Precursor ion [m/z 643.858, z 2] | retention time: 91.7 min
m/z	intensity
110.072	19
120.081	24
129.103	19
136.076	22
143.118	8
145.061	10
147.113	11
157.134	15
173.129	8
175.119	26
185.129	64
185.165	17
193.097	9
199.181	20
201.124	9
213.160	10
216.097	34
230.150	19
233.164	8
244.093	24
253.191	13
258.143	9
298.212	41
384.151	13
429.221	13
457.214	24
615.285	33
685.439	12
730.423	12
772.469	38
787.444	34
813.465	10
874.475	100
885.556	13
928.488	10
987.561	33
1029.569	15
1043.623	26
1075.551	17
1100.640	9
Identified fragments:
175.119  y1
685.439  y6
772.469  y7
885.556  y8
1043.623  y10
244.093  b2
384.151  b4-18
145.061  a1
216.097  a2
258.143  internal ISG
Putative peptide: (+57.02)-DAGTISGLQVLR, less likely or D(+57.02)AGTISGLQVLR, less likely

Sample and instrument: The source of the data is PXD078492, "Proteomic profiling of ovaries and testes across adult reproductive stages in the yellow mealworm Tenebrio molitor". The sample was obtained from Tenebrio molitor. The sample: material: ovary; time: 1 days post-eclosion. Digestion of the proteins employed trypsin. Spectra were acquired by HCD fragmentation; the instrument was Q Exactive HF.